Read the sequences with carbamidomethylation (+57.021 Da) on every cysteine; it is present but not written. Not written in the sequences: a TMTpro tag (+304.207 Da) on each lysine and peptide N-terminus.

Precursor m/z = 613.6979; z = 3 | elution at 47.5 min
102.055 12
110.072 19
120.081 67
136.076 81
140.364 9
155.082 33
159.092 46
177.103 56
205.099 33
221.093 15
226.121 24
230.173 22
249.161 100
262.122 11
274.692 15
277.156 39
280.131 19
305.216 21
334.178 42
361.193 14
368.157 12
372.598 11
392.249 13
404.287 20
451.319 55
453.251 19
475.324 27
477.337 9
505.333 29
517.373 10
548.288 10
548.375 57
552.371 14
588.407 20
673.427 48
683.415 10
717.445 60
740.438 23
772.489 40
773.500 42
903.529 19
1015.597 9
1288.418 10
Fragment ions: 451.319 y1; 548.375 y2; 274.692 y2 2+; 404.287 b1; 475.324 b2; 588.407 b3; 717.445 b4; 903.529 b5; 226.121 int PGA; 102.055 immonium E; 136.076 immonium Y; 159.092 immonium W; 305.216 whole tag
Leading candidate: VAIEWPGAYPK (0.99)
Monoisotopic mass: 1838.0588 Da
Precursor mass error: +7.1 ppm
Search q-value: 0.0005
Species: Mus musculus
Precursor neutral mass: 1838.072 Da

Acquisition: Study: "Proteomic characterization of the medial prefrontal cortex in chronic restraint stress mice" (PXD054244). Sample organism: Mus musculus. Experimental condition: material: medial prefrontal cortex. Protease for the digest: trypsin. For these measurements the instrument was Orbitrap Fusion Lumos.